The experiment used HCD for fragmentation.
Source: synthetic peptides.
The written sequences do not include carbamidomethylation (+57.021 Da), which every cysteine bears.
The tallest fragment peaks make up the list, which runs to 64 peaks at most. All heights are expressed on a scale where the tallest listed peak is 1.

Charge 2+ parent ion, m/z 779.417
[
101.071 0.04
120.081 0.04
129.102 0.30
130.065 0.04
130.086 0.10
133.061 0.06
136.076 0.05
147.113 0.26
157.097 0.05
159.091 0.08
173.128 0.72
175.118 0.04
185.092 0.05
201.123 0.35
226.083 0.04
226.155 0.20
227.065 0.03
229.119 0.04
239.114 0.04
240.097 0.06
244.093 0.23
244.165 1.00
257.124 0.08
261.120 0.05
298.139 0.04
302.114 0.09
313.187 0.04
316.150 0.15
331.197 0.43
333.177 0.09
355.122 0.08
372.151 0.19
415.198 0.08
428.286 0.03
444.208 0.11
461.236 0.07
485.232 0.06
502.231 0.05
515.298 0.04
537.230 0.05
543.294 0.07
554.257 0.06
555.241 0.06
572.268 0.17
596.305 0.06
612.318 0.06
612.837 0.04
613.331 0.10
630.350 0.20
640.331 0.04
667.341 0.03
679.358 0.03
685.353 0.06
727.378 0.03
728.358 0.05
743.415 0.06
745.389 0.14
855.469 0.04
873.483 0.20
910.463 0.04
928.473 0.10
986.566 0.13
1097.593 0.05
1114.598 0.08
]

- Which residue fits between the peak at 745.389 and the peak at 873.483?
  The gap equals 128.094 and corresponds to lysine (K), which has a residue mass of 128.095.

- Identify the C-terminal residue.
  Residue: lysine (K).

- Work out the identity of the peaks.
  147.113 = y1 +K, 244.165 = y2 +P, 331.197 = y3 +S, 745.389 = y6 +DWL, 873.483 = y7 +K, 986.566 = y8 +I, 679.358 = y11^2 +DQQ, 201.123 = b2 +SL, 316.150 = b3 +D, 444.208 = b4 +Q, 572.268 = b5 +Q, 685.353 = b6 +I, 928.473 = b8 +KD, 129.102 = y1-H2O, 130.086 = y1-NH3, 226.155 = y2-H2O, 313.187 = y3-H2O, 613.331 = y5-NH3, 727.378 = y6-H2O, 728.358 = y6-NH3, 855.469 = y7-H2O, 1097.593 = y9-NH3, 612.837 = y10-H2O^2, 298.139 = b3-H2O, 554.257 = b5-H2O, 555.241 = b5-NH3, 667.341 = b6-H2O, 910.463 = b8-H2O, 173.128 = a2, 157.097 = SP-CO internal, 185.092 = SP internal, 229.119 = LD internal, 244.093 = DQ internal, 257.124 = QQ internal, 302.114 = DW internal, 372.151 = DQQ internal, 415.198 = DWL internal, 485.232 = LDQQ internal, 502.231 = DWLS internal, 543.294 = IKDW internal, 101.071 = Q immonium, 159.091 = W immonium

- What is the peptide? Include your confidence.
  SLDQQIKDWLSPK (99%)

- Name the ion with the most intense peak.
  m/z 244.165 corresponds to y2, i.e. the last 2 residues (PK), charge 1+.

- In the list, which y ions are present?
  y1, y2, y3, y6, y7, y8 and y11.

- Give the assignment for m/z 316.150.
  m/z 316.150 = b3; the first 3 residues (SLD), charge 1+.

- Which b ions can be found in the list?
  b2, b3, b4, b5, b6 and b8.